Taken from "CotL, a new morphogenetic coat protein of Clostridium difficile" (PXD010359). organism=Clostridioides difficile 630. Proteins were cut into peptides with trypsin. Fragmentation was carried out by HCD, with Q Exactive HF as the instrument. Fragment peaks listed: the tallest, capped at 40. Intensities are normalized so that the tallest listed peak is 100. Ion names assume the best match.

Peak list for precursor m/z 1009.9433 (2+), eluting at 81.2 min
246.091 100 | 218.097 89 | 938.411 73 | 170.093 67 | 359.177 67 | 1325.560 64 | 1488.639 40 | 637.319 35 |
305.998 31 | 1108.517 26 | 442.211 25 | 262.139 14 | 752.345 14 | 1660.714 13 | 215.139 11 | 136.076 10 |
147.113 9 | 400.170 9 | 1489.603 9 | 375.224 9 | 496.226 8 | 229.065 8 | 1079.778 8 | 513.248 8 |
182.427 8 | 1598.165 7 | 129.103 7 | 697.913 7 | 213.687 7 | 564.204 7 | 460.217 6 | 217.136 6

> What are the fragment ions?
y1-H2O (129.10) | immonium Y (136.08) | y1 (147.11) | int. IT (215.14) | a2 (218.10) | b2-NH3 (229.07) | b2 (246.09) | y2 (262.14) | b3 (359.18) | y3 (375.22) | b4-H2O (442.21) | b4 (460.22) | b5-H2O (513.25) | y5 (637.32) | y6 (752.35) | y8 (938.41) | y10 (1108.52) | y12 (1325.56) | y13 (1488.64) | y15 (1660.71)

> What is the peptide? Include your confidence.
1) NMITAYGC(+57.02)GIGEDFDIDK (99%)

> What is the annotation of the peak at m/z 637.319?
The ion observed at m/z 637.319 is y5. It represents the last 5 residues (FDIDK), charge 1+.